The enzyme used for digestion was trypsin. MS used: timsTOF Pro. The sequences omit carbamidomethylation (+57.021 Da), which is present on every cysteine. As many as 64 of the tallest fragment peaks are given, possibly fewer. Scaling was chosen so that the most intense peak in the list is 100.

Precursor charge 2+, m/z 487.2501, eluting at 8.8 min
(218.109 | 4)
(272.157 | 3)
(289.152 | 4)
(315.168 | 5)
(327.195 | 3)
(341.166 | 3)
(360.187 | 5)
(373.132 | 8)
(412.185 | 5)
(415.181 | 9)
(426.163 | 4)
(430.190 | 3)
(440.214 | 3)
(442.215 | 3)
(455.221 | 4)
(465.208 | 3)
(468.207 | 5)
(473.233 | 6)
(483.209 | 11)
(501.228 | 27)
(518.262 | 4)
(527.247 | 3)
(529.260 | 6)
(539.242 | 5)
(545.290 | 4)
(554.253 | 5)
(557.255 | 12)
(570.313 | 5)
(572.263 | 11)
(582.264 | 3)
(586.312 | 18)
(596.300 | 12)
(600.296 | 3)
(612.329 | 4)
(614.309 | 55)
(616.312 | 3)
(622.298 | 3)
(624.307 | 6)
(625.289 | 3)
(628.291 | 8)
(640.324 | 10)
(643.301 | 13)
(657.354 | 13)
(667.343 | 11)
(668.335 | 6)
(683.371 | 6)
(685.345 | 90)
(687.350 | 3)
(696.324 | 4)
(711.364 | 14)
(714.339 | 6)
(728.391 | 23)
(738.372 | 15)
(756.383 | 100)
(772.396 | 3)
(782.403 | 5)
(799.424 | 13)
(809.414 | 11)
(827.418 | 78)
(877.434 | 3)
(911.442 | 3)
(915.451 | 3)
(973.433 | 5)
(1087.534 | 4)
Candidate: NELEKAAAQ [tentative, 60%]; else NELKEAAAQ [doubtful, 15%]
Peak identities for the first candidate:
218.109,y2
289.152,y3
360.187,y4
614.309,b5
685.345,b6
756.383,b7
827.418,b8
600.296,y6-NH3
468.207,b4-H2O
596.300,b5-H2O
738.372,b7-H2O
809.414,b8-H2O
586.312,a5
657.354,a6
728.391,a7
799.424,a8